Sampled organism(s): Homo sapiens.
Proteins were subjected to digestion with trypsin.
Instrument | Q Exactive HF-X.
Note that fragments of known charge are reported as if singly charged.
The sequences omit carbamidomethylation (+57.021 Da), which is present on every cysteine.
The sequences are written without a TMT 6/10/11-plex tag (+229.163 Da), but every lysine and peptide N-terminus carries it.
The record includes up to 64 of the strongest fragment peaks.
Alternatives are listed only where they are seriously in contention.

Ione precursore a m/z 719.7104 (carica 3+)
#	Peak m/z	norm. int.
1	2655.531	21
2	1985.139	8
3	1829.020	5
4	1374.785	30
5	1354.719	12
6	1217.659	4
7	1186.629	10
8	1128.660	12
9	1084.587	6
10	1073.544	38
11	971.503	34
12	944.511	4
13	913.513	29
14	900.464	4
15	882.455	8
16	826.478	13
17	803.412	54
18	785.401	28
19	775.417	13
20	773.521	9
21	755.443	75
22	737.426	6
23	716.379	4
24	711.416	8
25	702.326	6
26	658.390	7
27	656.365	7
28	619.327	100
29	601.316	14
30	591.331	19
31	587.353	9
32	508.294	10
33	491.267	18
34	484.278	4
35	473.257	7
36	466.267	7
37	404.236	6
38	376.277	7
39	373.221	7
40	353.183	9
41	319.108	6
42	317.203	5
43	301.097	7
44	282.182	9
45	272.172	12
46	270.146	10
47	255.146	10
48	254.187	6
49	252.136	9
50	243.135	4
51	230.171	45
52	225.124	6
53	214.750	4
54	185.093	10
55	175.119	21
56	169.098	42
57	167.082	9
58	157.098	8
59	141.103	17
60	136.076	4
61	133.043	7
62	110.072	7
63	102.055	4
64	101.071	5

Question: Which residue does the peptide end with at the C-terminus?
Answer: Arginine [R].

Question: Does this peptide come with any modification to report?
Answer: Negative.

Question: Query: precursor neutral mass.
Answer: (m/z − 1.00728) × 3 = 2156.109 Da.

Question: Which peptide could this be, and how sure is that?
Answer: SSSQPSPAICSAPATLTPR
Match confidence: 0.99

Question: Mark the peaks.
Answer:
mz,ion
101.07,imm(Q)
133.04,imm(C(cam))
141.10,internal-PA-CO
157.10,internal-PS-CO
167.08,internal-PS-H2O
169.10,internal-PA
175.12,y1
185.09,internal-PS
230.17,cleaved tag
252.14,internal-PAT-H2O
255.15,y2-NH3
270.15,internal-PAT
272.17,y2
282.18,internal-PAI
301.10,internal-CSA-H2O
317.20,b1
319.11,internal-CSA
353.18,internal-PSPA
373.22,y3
404.24,b2
466.27,internal-PSPAI
473.26,b3-H2O
484.28,internal-PATLT
491.27,b3
587.35,y5
591.33,a4
601.32,b4-H2O
619.33,b4
658.39,y6
716.38,b5
737.43,y7-H2O
755.44,y7
775.42,a6
785.40,b6-H2O
803.41,b6
826.48,y8
882.46,b7-H2O
900.46,b7
913.51,y9
971.50,b8
1073.54,y10
1084.59,b9
1186.63,y11
1354.72,y13